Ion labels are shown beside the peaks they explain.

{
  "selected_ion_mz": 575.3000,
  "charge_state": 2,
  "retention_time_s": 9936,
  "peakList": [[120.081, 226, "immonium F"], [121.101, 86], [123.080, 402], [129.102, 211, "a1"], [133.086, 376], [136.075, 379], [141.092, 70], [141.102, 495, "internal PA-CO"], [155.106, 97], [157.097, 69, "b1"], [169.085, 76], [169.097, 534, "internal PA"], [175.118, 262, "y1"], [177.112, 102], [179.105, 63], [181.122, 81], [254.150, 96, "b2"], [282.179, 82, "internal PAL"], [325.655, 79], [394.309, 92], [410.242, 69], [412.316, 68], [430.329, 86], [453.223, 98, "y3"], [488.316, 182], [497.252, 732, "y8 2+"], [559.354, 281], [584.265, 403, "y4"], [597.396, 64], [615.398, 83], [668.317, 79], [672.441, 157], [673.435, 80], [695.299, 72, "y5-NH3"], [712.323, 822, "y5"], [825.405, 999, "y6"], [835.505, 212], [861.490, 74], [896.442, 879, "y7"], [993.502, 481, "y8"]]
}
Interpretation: [Carbamyl]-LPALQMFMR
Conf.: 0.90
Modified residues: carbamylation on the N-terminus
Elemental formula: C51H84N14O12S2
Calculated monoisotopic mass: 1148.5835 Da
Error: +1.7 ppm
Bonds covered: 7 of 8
Protein: 55 kDa erythrocyte membrane protein (MPP1, Q00013)
Protein positions: 156-164
Order not shown by the fragments: F7-M8

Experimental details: The sample material stems from Homo sapiens. Recorded for this sample: run type: fraction series; strain: HEK293; material: cells; dose: 1 mg peptide; fraction: 04. The digestion used trypsin. How were the ions fragmented? By HCD.